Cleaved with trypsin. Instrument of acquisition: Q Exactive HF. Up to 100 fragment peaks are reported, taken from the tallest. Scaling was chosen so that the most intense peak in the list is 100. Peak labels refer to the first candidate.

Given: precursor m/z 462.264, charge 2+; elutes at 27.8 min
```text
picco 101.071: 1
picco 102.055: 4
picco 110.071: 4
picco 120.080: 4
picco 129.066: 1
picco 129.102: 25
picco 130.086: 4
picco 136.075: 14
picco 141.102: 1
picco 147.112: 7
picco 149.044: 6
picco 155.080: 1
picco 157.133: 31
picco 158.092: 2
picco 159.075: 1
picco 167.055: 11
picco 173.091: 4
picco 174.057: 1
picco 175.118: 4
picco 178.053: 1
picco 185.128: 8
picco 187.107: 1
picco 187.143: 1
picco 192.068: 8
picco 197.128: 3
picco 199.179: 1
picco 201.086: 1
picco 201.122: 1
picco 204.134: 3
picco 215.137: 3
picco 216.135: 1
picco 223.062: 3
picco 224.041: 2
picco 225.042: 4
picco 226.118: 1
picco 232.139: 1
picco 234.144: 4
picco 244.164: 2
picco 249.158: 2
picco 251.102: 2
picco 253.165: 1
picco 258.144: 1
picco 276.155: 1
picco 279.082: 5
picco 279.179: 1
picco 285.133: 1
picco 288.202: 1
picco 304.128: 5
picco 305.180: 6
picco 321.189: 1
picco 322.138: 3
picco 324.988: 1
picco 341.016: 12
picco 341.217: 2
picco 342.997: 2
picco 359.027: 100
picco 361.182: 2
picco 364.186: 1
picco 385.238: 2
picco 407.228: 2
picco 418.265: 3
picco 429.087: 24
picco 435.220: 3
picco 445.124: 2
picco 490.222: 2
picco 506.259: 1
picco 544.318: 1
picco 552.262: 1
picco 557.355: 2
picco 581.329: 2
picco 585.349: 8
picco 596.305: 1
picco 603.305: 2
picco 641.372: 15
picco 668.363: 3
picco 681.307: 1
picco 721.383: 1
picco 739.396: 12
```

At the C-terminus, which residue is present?
Lysine, i.e. K.

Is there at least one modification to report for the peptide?
No, there is none to report.

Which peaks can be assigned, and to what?
129.102: y1-H2O
130.086: y1-NH3
136.075: imm(Y)
147.112: y1
157.133: a2
185.128: b2
201.122: y4-NH3²⁺
216.135: y2-H2O
234.144: y2
304.128: int(ASY-H2O)
305.180: y3
322.138: int(ASY)
364.186: int(SYI)
418.265: y4
435.220: int(IASY)
506.259: b5
581.329: y5
668.363: y6
721.383: y7-H2O
739.396: y7

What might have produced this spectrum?
AIASYIASK
Conf.: 99%

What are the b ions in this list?
b2 and b5.

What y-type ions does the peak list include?
y1, y2, y3, y4, y5, y6 and y7.

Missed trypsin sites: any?
No missed cleavages.

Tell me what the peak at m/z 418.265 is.
The signal at m/z 418.265 is annotated y4: the last 4 residues (IASK), charge 1+.